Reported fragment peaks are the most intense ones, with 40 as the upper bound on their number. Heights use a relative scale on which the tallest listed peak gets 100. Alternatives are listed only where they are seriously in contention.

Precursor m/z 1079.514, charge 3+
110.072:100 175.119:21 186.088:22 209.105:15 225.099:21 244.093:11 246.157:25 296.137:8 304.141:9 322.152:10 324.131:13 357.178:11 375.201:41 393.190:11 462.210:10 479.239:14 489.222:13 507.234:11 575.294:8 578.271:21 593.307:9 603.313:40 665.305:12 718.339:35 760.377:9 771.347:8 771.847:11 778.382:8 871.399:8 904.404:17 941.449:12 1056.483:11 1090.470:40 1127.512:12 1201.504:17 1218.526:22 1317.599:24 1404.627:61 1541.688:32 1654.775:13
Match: ANPSHASLYN[Deamidated]ALQDVLHSVQGEADDLDEAR
Estimated probability: 0.55
Also possible: ANPSHASLYNALQDVLHSVQGEADDLDEAR via the M+1 peak [0.30]
The extra dalton could be deamidation or an isotope peak.
Observed mass: 3235.520 Da
Assignments for the first candidate:
110.072 100 immonium H
175.119 21 y1+
186.088 22 b2+
209.105 15 int. HA
225.099 21 int. SH
244.093 11 int. QD
246.157 25 y2+
296.137 8 int. SHA
304.141 9 int. PSH-H2O
322.152 10 int. PSH
324.131 13 ?
357.178 11 int. LQD
375.201 41 y3+
393.190 11 int. PSHA
462.210 10 ?
479.239 14 a5+
489.222 13 b5-H2O+
507.234 11 b5+
575.294 8 ?
578.271 21 b6+
593.307 9 int. PSHASL
603.313 40 y5+
665.305 12 b7+
718.339 35 y6+
760.377 9 b8-H2O+
771.347 8 y14++
771.847 11 y14++ M+1
778.382 8 b8+
871.399 8 ?
904.404 17 y8+
941.449 12 b9+
1056.483 11 b10+
1090.470 40 y10+
1127.512 12 b11+
1201.504 17 y11-NH3+
1218.526 22 y11+
1317.599 24 y12+
1404.627 61 y13+
1541.688 32 y14+
1654.775 13 y15+

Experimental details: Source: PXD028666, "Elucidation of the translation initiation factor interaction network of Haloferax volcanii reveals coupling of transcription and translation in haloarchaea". The origin of the sample is Haloferax volcanii. The sample: material: cytoplasmic extract, nickel affinity eluate; extract: His6-tag co-affinity isolation, tryptic digest. Digested with trypsin. Which instrument and fragmentation? LTQ Orbitrap Velos and HCD.